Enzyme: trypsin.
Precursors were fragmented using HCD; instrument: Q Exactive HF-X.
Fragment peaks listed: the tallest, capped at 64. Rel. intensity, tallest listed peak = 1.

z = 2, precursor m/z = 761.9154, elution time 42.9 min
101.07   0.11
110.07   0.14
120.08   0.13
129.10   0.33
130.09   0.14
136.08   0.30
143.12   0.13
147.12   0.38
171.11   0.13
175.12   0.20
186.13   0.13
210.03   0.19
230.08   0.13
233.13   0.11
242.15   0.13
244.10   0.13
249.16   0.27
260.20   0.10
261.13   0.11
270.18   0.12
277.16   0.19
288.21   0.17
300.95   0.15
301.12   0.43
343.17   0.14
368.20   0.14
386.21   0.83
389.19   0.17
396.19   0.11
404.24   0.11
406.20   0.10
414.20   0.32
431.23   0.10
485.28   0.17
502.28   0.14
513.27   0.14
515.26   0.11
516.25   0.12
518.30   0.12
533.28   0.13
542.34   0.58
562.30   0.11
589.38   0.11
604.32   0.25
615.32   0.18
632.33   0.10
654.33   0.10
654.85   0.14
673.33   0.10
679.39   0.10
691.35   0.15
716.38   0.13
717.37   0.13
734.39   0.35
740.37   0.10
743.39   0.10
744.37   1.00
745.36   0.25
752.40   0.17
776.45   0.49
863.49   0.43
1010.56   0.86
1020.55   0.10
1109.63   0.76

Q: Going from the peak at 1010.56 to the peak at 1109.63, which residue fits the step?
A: Measured gap 99.07 versus residue mass 99.07: a match to valine (V).

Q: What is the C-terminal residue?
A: K, that is, lysine.

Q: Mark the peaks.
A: y(1) +K 147.12, y(2) +L 260.20, y(5) +PNA 542.34, y(7) +PH 776.45, y(8) +S 863.49, y(9) +F 1010.56, y(10) +V 1109.63, b(3) +AGN(deam) 244.10, b(4) +G 301.12, b(5) +I 414.20, b(6) +V 513.27, y(1)-H2O 129.10, y(1)-NH3 130.09, b(5)-H2O 396.19, a(2) 101.07, a(5) 386.21, a(6) 485.28, internal-GN(deam)G 230.08, internal-GIV 270.18, internal-GN(deam)GI 343.17, internal-VFSP 431.23, imm H 110.07, imm F 120.08

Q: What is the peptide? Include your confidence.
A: AGN(deam)GIVFSPHPNALK
Assignment confidence: fairly confident

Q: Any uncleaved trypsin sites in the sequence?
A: None present.

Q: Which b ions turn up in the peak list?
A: b3, b4, b5 and b6.